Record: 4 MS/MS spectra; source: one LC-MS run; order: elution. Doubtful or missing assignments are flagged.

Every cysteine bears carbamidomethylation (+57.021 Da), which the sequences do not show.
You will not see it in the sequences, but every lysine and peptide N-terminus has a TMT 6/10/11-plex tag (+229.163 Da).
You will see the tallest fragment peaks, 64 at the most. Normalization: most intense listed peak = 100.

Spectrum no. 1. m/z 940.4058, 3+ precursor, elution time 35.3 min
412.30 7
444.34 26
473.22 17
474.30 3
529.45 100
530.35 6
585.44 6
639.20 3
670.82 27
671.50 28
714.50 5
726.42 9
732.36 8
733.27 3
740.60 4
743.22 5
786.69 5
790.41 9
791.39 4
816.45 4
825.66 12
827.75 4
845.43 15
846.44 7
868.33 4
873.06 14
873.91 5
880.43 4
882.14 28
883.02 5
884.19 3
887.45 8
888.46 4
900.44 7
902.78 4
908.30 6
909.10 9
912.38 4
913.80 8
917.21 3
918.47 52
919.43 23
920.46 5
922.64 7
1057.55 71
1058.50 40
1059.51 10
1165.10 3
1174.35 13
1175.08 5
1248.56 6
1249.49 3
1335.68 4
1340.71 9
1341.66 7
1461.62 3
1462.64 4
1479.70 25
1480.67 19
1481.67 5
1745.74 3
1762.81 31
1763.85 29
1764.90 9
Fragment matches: 473.22 y4 | 790.41 y7 +P[Oxidation]GM[Oxidation] | 887.45 y8 +P | 444.34 y8^2 | 1057.55 y10 +P[Oxidation]G | 529.45 y10^2 | 1340.71 y13 +P[Oxidation]GL | 670.82 y13^2 | 786.69 y16^2 +SGS | 732.36 b5 | 918.47 b7 +GE | 1248.56 b10 +P[Oxidation]GC | 1335.68 b11 +S | 1479.70 b13 +GS | 740.60 b13^2 | 825.66 b15^2 +P[Oxidation]G | 1762.81 b16 +L | 882.14 b16^2 | 1174.35 b22^2 | 585.44 b4-H2O | 900.44 b7-H2O | 1461.62 b13-H2O | 1462.64 b13-NH3 | 816.45 b15-H2O^2 | 1745.74 b16-NH3 | 873.06 b16-H2O^2 | 1165.10 b22-H2O^2 | 474.30 y4+i | 733.27 b5+i | 791.39 y7+i | 888.46 y8+i | 919.43 b7+i | 1058.50 y10+i | 1249.49 b10+i | 1341.66 y13+i | 1480.67 b13+i | 1763.85 b16+i
ID: GDNSEGEP[Oxidation]GCSGSP[Oxidation]GLP[Oxidation]GPP[Oxidation]GM[Oxidation]P[Oxidation]GQR 0.35; alternatively something else 0.65
Observed mass: 2818.196 Da

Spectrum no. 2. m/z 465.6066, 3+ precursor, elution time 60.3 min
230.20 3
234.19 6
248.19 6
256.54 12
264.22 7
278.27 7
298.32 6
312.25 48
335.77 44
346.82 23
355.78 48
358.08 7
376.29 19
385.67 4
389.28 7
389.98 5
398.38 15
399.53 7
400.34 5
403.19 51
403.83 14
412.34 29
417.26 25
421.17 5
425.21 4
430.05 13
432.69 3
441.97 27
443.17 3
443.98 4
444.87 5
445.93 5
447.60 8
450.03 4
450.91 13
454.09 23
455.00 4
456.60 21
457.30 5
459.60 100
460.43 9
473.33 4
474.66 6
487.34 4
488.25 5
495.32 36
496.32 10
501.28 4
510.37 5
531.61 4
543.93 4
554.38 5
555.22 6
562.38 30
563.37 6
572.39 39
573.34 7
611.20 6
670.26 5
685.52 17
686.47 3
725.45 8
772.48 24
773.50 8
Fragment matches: 572.39 y5 | 685.52 y6 +L | 772.48 y7 +S | 450.91 y8^2 +Q | 495.32 b2 +QH | 312.25 b3^2 +Q | 355.78 b4^2 +S | 412.34 b5^2 +L | 441.97 y8-H2O^2 | 346.82 y9^3 or b4-H2O^2 | 459.60 prec-H2O^3 | 496.32 b2+i | 573.34 y5+i | 686.47 y6+i | 773.50 y7+i
ID: QHQSLLGNIR 0.99
Chemical formula: C57[13C]4H104N19[15N]O17 | Calculated monoisotopic mass: 1393.7993 Da | Precursor mass error: -0.9 ppm | Observed mass: 1393.798 Da | Residues the ladder does not order: Q1-H2, L6-R10

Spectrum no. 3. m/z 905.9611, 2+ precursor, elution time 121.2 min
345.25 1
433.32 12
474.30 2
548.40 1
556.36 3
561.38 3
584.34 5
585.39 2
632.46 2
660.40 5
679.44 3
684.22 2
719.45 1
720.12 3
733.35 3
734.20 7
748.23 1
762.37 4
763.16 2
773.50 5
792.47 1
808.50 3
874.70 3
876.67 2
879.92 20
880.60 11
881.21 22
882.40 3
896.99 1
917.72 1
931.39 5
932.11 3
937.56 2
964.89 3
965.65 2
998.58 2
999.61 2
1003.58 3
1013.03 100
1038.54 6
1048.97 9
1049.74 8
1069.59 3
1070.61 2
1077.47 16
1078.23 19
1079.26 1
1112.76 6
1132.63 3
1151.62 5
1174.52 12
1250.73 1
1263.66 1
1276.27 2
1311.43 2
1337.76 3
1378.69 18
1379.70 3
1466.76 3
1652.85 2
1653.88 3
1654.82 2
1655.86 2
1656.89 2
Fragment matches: 433.32 y2 +GK | 548.40 y3 +N[Deamidated] | 679.44 y4 +M | 808.50 y5 +E | 1038.54 y7 +TE | 1151.62 y8 +I | 1337.76 y10 +SV | 1466.76 y11 +E | 345.25 b1 +D | 474.30 b2 +E | 561.38 b3 +S | 660.40 b4 +V | 773.50 b5 +I | 874.70 b6 +T | 1003.58 b7 +E | 1132.63 b8 +E | 1263.66 b9 +M | 1378.69 b10 +N[Deamidated] | 1379.70 b10+i
ID: DESVITEEMN[Deamidated]GK 0.99
Chemical formula: C70[13C]8H129N15[15N]2O29S | Calculated monoisotopic mass: 1809.9072 Da | Precursor mass error: +0.3 ppm | Observed mass: 1809.908 Da | Residues the ladder does not order: G11-K12

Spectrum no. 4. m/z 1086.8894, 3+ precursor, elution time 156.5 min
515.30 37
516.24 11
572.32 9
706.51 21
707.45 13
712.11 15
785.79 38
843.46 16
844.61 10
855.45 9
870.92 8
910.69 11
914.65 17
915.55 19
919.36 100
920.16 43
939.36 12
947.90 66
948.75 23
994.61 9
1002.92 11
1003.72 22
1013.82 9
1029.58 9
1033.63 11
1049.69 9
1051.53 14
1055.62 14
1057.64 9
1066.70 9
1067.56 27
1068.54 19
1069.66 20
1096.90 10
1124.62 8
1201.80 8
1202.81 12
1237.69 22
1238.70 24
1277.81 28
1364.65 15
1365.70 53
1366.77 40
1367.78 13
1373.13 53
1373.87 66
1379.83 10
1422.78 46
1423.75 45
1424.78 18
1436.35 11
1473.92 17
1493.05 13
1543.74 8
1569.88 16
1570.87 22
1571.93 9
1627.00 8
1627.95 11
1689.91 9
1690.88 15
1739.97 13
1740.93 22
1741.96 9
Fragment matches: 706.51 y6 | 843.46 y7 +H | 914.65 y8 +A | 1201.80 y11 +TSV | 1569.88 y15 | 785.79 y15^2 | 1627.00 y16 +G | 1739.97 y17 +P[Oxidation] | 919.36 y18^2 +P | 947.90 y19^2 +G | 1096.90 y22^2 +GLQ | 1202.81 y24^2 +PD | 1373.13 y28^2 | 915.55 y28^3 | 515.30 b3 +GLD | 572.32 b4 +G | 855.45 b7 +P[Oxidation]P[Oxidation]G | 1067.56 b9 +PD | 1124.62 b10 +G | 1237.69 b11 +L | 1365.70 b12 +Q | 1422.78 b13 +G | 1689.91 b16 +PP[Oxidation]G | 1029.58 b20^2 | 516.24 b3+i | 844.61 y7+i | 1068.54 b9+i | 1366.77 b12+i | 1423.75 b13+i
ID: GLDGP[Oxidation]P[Oxidation]GPDGLQGPP[Oxidation]GPP[Oxidation]GTTSVAHGFLITR 0.60; alternatively GLDGPP[Oxidation]GP[Oxidation]DGLQGPP[Oxidation]GPP[Oxidation]GTTSVAHGFLITR 0.10; alternatively something else 0.30
Observed mass: 3257.646 Da

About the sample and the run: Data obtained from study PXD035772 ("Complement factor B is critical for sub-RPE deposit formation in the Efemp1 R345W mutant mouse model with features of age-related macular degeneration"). Sample: Mus musculus. Digestion enzyme: trypsin. Instrument = Orbitrap Fusion Lumos; fragmentation = CID. MS2 resolution: low (0.5 m/z tolerance).